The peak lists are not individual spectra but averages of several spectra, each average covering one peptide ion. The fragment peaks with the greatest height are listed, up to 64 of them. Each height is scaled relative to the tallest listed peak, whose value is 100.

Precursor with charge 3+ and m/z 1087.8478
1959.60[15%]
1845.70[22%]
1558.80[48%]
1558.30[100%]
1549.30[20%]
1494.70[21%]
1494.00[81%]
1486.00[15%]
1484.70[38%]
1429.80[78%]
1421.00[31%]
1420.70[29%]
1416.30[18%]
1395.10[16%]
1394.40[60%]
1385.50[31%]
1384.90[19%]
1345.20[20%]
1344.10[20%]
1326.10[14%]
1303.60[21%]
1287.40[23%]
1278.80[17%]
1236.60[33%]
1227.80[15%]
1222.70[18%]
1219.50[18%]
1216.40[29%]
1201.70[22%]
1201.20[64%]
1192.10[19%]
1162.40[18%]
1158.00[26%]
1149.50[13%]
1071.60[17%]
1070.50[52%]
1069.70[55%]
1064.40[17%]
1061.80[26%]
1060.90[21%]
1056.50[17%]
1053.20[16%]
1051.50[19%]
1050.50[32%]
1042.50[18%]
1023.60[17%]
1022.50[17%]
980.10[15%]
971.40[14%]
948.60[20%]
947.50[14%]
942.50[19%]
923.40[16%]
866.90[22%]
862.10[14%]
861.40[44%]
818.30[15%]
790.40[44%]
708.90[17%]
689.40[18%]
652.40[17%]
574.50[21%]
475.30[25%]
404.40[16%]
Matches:
1. LFSDIIEENTGM(ox)YC(cam)GVLSGANIASEVAQEK 99%
Formula: C139H221N35O51S2 | Theoretical neutral mass: 3260.5217 Da | Explained intensity: 65% | Bond coverage: 18 of 29 | Protein: Glycerol-3-phosphate dehydrogenase [NAD(+)] 2 (gpd2, Q09845) | Position in protein: 157-186
Fragment ions:
404.40  y3
475.30  y4
574.50  y5
652.40  y13++
689.40  b6
708.90  y14++
790.40  y7
818.30  b7
861.40  y8
866.90  y17++
923.40  b16++
947.50  b8
948.60  y18++
980.10  b17++
1023.60  b18++
1050.50  y20++
1158.00  y22++
1162.40  b10
1192.10  b22-H2O++
1201.20  b22++
1216.40  y12
1219.50  b11
1222.70  y23++
1227.80  b23-H2O++
1236.60  b23++
1287.40  y24++
1303.60  y13
1344.10  y25++
1385.50  b26-H2O++
1394.40  b26++
1421.00  b27-H2O++
1429.80  b27++
1484.70  b28-H2O++
1494.00  b28++
1549.30  b29-H2O++
1558.30  b29++
1845.70  b16

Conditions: Biological source: Schizosaccharomyces pombe. Tandem mass spectra were obtained by CID. The fragment scans are low resolution (about ±0.5 m/z).